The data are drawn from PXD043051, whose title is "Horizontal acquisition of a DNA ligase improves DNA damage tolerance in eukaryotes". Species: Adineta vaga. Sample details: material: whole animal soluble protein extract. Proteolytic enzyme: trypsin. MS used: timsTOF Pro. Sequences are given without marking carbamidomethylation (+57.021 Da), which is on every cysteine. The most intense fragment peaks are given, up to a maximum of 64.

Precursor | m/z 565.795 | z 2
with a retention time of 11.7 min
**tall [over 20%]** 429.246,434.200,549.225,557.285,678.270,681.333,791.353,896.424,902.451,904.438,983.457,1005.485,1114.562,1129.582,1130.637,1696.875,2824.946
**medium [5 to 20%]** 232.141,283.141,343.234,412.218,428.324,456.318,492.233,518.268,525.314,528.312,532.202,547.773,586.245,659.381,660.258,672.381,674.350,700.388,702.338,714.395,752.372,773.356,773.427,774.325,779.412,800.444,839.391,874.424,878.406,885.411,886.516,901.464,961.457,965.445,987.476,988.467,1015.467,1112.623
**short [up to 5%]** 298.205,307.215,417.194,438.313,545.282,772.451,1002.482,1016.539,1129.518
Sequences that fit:
  KQCWVPNAK	0.90
Bonds covered: 5 of 8 | Observed mass: 1129.575 Da | Order not fixed by the main ion series: P6-K9
Peaks accounted for: 412.218 -> y4-NH3 | 417.194 -> b3 | 429.246 -> y4 | 528.312 -> y5 | 557.285 -> precursor-NH3 2+ | 586.245 -> b4-NH3 | 702.338 -> b5 | 714.395 -> y6 | 874.424 -> y7 | 1002.482 -> y8